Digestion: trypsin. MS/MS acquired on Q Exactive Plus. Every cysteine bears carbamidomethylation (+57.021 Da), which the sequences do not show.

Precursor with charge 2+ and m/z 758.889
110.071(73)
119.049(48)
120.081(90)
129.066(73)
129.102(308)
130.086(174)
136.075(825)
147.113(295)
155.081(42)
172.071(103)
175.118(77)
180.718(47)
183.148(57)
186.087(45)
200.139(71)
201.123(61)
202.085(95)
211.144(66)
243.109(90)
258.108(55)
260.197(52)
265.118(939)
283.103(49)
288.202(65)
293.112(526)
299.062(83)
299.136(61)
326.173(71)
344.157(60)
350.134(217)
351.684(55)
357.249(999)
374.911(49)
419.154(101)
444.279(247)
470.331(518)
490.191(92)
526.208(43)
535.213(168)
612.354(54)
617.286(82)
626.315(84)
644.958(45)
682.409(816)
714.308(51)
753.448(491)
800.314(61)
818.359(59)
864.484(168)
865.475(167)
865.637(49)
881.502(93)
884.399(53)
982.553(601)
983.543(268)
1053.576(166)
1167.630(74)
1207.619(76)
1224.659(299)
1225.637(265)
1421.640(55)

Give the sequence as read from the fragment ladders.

Precursor m/z 758.889, charge 2+, neutral mass 1515.763 Da.

y ladder (C-terminus first), start = water + proton (19.018):
y1 147.113: +128.095 = K
y2 260.197: +113.084 = L/I
y3 357.249: +97.052 = P
y4 470.331: +113.082 = L/I
y6 682.409: +212.078 = possibly D + P
y7 753.448: +71.039 = A
y8 881.502: +128.054 = Q
y9 982.553: +101.051 = T
y10 1053.576: +71.023 = A
y11 1167.630: +114.054 = N
y12 1224.659: +57.029 = G
From the last y ion to the whole peptide (MH+): 292.11 = possibly E + Y

The b ladder begins at 1.007 (a proton) and is read from the N-terminus:
b2 293.112: +292.105 = possibly E + Y
b3 350.134: +57.022 = G
b5 535.213: +185.079 = possibly A + N, or G + Q

Reading, N- to C-terminus: <gap 292.105>GNATQA<gap 212.078>LPLK (unresolved stretches are given as masses). L = Leu or Ile.

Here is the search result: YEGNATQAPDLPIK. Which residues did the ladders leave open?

YE accounts for the 292.105 gap (calc. 292.106).
PD accounts for the 212.078 gap (calc. 212.080).
The whole peptide comes to 1515.757 Da, against 1515.763 measured.

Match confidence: 99%
Assigned peaks:
* 147.113 = y1
* 260.197 = y2
* 357.249 = y3
* 470.331 = y4
* 682.409 = y6
* 753.448 = y7
* 881.502 = y8
* 982.553 = y9
* 1053.576 = y10
* 1167.630 = y11
* 1224.659 = y12
* 293.112 = b2
* 350.134 = b3
* 535.213 = b5
* 129.102 = y1-H2O
* 130.086 = y1-NH3
* 864.484 = y8-NH3
* 1207.619 = y12-NH3
* 265.118 = a2
* 172.071 = internal GN
* 183.148 = internal LP-CO
* 186.087 = internal NA
* 211.144 = internal LP
* 243.109 = internal GNA
* 344.157 = internal GNAT
* 136.075 = Imm-Y